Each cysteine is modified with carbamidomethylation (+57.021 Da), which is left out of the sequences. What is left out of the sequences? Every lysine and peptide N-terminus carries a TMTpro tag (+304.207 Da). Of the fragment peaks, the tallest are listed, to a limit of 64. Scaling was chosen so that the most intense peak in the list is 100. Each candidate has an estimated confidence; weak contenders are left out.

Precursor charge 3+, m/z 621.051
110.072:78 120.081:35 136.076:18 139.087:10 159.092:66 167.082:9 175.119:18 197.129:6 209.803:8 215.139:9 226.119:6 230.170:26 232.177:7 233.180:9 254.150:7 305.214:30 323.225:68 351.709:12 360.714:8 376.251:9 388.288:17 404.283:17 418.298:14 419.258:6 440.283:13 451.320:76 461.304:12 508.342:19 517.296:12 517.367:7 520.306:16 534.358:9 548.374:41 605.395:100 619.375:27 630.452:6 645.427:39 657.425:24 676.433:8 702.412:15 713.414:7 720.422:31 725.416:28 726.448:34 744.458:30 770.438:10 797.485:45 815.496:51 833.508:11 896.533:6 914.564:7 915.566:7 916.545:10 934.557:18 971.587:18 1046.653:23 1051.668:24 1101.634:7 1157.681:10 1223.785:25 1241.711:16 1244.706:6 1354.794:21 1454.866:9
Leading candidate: VGPVSAVGLTAPGK
ID confidence: confident, 99%
Other possibilities: none
Modifications: only the fixed ones | Formula: C72[13C]14H147N17[15N]4O23 | Backbone bonds with an ion: 11 of 13 | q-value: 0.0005 | Observed mass: 1860.131 Da | Order not fixed by the main ion series: P3-V4, L9-T10
Ion assignments:
226.12	int(APG)
254.15	int(GPV)
305.21	whole tag
404.28	b1+
451.32	y1+
461.30	b2+
508.34	y2+
605.40	y3+
657.43	b4+
676.43	y4+
726.45	b5-H2O+
744.46	b5+
797.49	b6-H2O+
815.50	b6+
914.56	b7+
915.57	b7+ isotope
971.59	b8+
1046.65	y8+

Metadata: The sample was prepared from Homo sapiens. Protease: trypsin. The peptides were measured on Q Exactive HF-X. Fragment m/z values are singly charged equivalents where a charge could be assigned, and as recorded otherwise.